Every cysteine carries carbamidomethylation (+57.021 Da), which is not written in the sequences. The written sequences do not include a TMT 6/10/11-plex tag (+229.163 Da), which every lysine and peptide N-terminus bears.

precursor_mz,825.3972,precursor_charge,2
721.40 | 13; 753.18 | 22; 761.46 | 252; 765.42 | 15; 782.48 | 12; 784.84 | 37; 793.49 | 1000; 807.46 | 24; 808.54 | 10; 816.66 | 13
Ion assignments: no assignments
Assignment: NM[+15.9949]YQCQM[+15.9949]GK
Confidence: low, 60%
Other possibilities: something else - low, 40%
Observed mass: 1648.780 Da

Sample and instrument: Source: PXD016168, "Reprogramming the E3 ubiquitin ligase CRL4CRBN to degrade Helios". Species of origin: Homo sapiens. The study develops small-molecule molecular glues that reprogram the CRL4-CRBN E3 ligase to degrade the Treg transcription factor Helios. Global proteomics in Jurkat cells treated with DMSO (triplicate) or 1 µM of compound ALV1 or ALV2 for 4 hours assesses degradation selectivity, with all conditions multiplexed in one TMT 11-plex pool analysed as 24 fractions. Proteins were proteolysed with trypsin. MS instrument: Orbitrap Fusion Lumos | fragmentation: CID. Fragments were measured at unit resolution, so match them within 0.5 m/z.